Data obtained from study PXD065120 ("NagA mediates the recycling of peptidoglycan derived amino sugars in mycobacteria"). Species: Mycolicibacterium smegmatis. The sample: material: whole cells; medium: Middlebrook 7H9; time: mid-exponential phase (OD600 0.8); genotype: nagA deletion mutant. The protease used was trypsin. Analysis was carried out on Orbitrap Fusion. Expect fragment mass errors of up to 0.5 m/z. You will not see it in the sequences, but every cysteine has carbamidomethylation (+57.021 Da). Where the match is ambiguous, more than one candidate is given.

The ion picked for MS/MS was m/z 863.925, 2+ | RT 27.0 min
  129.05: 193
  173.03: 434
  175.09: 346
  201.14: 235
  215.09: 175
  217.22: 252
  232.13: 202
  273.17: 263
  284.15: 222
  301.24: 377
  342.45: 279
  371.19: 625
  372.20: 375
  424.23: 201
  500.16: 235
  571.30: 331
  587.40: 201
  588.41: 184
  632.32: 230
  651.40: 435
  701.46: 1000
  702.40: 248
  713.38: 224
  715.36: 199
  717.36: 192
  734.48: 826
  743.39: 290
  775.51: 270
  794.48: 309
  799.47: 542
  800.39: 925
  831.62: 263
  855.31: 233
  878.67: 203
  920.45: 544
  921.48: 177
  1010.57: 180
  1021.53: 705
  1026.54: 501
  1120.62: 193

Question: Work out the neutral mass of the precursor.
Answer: The m/z less the proton mass (1.00728), all multiplied by 2, is 1725.835 Da.

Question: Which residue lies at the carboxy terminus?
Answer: Arginine, i.e. R.

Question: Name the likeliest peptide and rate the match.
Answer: TVTTGM(ox)VTGEPHEPVR (secure, 99%)

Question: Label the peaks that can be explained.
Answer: 175.09 (y1 +R); 371.19 (y3 +PV); 500.16 (y4 +E); 734.48 (y6 +PH); 920.45 (y8 +GE); 1021.53 (y9 +T); 1120.62 (y10 +V); 713.38 (y13++ +TGM(ox)); 201.14 (b2 +TV); 717.36 (y6-NH3); 284.15 (b3-H2O); 173.03 (a2); 921.48 (y8 M+1)